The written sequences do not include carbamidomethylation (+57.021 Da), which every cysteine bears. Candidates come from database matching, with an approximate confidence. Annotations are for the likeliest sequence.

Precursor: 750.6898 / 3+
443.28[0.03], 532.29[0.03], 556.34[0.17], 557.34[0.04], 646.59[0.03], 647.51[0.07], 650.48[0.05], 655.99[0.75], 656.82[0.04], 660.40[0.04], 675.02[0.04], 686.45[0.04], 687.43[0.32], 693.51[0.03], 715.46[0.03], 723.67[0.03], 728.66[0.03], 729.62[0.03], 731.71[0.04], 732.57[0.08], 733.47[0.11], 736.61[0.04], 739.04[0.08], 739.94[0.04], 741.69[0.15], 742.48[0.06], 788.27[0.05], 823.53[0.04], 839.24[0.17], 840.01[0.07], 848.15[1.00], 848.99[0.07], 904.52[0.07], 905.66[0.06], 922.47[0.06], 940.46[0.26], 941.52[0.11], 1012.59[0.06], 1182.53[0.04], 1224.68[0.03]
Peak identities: 532.29: y4, 660.40: y5, 788.27: y6, 655.99: y10(2+), 848.15: y13(2+), 1012.59: y16(2+), 556.34: b5, 940.46: b8, 650.48: b11(2+), 922.47: b8-H2O, 839.24: y13-H2O(2+) or y13-NH3(2+), 557.34: b5 iso1, 941.52: b8 iso1
Matches:
- LLDDVPTWPDFYQQNENR (90%)
Modifications: none
Elemental formula: C101H144N26O33
Theoretical neutral mass: 2249.0389 Da
Matched intensity: 62%
Bond coverage: 7 of 17
Source protein: Macro domain-containing protein (A0A8W8I2N7)
Location: 68-85
Measured neutral mass: 2249.048 Da
Order taken from the database: D3-V5, P6-W8, P9-F11, N15-R18

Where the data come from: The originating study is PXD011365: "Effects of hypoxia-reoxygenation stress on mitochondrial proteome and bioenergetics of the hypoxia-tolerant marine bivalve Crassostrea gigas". Material from Magallana gigas was analysed. Recorded for this sample: material: gill mitochondria; extract: phosphoprotein-enriched mitochondrial proteins. Cleaved with trypsin. MS2 resolution: low (0.5 m/z tolerance).